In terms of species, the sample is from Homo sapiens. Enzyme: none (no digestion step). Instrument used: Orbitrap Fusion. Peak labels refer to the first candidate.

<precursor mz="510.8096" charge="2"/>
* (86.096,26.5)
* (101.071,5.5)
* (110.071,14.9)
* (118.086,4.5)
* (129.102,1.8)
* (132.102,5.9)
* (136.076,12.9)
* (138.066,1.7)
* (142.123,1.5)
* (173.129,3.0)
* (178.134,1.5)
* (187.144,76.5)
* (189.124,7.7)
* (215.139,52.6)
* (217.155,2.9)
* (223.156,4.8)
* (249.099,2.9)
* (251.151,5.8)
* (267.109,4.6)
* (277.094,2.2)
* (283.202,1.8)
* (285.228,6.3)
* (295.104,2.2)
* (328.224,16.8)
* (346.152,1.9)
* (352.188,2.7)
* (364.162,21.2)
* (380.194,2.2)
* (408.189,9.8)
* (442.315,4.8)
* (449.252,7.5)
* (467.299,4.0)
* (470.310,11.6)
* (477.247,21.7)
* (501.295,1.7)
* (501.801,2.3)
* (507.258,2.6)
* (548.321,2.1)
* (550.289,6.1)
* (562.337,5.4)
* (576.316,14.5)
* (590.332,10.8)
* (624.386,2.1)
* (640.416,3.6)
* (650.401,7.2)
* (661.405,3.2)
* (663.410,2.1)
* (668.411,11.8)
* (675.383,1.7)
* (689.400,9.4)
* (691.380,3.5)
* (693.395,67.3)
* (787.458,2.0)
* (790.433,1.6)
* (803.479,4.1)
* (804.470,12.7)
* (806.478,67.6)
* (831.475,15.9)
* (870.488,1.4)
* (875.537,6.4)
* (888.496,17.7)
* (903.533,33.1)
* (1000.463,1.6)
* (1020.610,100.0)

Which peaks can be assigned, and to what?
118.086 -> y1; 217.155 -> y2; 467.299 -> y4; 693.395 -> y6; 806.478 -> y7; 215.139 -> b2; 328.224 -> b3; 691.380 -> b6; 804.470 -> b7; 903.533 -> b8; 675.383 -> y6-H2O; 187.144 -> a2; 875.537 -> a8; 501.801 -> prec-H2O 2+; 1020.610 -> prec; 223.156 -> int(HI-CO); 249.099 -> int(EH-H2O); 251.151 -> int(HI); 267.109 -> int(EH); 346.152 -> int(PEH-H2O); 364.162 -> int(PEH); 380.194 -> int(EHI); 477.247 -> int(LPEH); 576.316 -> int(PEHIV); 86.096 -> imm. L/I; 110.071 -> imm. H

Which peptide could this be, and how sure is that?
TLLPEHIVV
Est. probability: 99%